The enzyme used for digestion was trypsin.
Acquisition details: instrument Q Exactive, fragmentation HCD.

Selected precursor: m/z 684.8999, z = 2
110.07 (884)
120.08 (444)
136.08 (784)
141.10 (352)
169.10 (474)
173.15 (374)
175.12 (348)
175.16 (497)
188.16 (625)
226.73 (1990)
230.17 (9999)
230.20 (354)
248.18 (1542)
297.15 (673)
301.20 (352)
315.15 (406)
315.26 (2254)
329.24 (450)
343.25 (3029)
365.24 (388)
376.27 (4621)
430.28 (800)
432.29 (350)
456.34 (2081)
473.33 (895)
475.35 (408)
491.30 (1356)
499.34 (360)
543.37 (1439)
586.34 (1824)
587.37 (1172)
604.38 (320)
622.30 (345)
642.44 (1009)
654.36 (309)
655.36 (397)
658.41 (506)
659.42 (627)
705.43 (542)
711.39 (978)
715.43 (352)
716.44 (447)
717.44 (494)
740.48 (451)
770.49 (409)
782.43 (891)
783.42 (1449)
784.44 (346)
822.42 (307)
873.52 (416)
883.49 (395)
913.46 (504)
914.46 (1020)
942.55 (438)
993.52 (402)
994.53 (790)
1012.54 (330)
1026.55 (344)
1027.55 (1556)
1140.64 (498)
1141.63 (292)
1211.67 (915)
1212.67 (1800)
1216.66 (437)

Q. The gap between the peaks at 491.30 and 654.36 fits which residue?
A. Peak-to-peak difference 163.06; matches tyrosine (Y), residue mass 163.06.

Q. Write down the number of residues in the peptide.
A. The peptide has 8 residues.

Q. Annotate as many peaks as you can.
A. 376.27 -> y1; 491.30 -> y2; 654.36 -> y3; 711.39 -> y4; 782.43 -> y5; 913.46 -> y6; 1026.55 -> y7; 343.25 -> b1; 456.34 -> b2; 587.37 -> b3; 658.41 -> b4; 715.43 -> b5; 993.52 -> b7; 315.26 -> a1; 136.08 -> immonium Y; 230.17 -> tag ion

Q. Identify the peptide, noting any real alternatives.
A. (tmt)-ILMAGYDK(tmt) (prob. 0.99)

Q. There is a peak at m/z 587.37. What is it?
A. The peak at m/z 587.37 is b3: the first 3 residues (ILM), charge 1+.

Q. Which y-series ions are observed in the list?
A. y1, y2, y3, y4, y5, y6 and y7.

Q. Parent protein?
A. Proteasome subunit beta type-2-B (PBD2, O24633), residues 101 to 108; it is shared, with other genes numbering 1.